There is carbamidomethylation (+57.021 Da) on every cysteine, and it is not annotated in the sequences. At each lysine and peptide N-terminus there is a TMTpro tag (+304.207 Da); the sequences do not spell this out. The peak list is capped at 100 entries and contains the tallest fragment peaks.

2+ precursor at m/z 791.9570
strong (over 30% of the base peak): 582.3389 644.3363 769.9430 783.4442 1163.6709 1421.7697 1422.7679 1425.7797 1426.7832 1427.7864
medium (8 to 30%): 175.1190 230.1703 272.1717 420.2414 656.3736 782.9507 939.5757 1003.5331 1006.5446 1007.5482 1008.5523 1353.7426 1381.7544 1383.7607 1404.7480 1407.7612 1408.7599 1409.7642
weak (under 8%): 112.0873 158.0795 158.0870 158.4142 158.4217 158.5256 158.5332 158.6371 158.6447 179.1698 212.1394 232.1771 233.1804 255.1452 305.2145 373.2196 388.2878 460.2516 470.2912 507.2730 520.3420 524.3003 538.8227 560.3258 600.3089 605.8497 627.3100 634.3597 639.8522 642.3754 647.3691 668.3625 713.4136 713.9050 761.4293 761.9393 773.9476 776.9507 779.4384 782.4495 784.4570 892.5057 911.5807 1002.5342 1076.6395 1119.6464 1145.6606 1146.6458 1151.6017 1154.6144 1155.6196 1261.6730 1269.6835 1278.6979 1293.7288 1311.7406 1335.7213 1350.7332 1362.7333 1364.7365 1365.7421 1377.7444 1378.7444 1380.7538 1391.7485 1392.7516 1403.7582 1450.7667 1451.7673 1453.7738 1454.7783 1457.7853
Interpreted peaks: 175.1190 (y1+ +R); 272.1717 (y2+ +P); 373.2196 (y3+ +T); 460.2516 (y4+ +S); 644.3363 (y6+ +PS); 1076.6395 (y7+ +K); 538.8227 (y7++); 1163.6709 (y8+ +S); 582.3389 (y8++); 420.2414 (b1+ +D); 507.2730 (b2+ +S); 939.5757 (b3+ +K); 605.8497 (b6++ +PSS); 1311.7406 (b7+ +T); 656.3736 (b7++); 255.1452 (y2-NH3+); 627.3100 (y6-NH3+); 1145.6606 (y8-H2O+); 1146.6458 (y8-NH3+); 1293.7288 (b7-H2O+); 647.3691 (b7-H2O++); 911.5807 (a3+); 782.9507 (p-H2O++); 783.4442 (p-NH3++); 112.0873 (R-NH3 immonium); 305.2145 (tag ion)
Peptide call: DSKPSSTPR
Confidence in the match: 0.99
Molecular formula: C55[13C]14H117N15[15N]4O22 | Theoretical neutral mass: 1581.8972 Da | Share of listed intensity explained: 30% | Bond coverage: 7 of 8 | Protein: Nucleophosmin (NPM1, P06748) | Position in protein: 213-221 | Protein's organism: Homo sapiens | Neutral mass: 1581.899 Da | Order not fixed by the main ion series: P4-S5

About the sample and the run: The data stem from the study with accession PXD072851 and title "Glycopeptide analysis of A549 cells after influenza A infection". Cells lysed in strong lysis buffer, trypsin digestion, TMT labelling, glycopeptide enrichment with phenylboronic acid beads (glyco proteome), off-line pre-fractionation, nano-LC-MS/MS on Orbitrap (Q Exactive Plus / Exploris 480). The sample: organism: Homo sapiens; influenza A virus; strain: A549; material: cells; fraction: F13. Protein cleavage by trypsin. Fragmentation was done with HCD.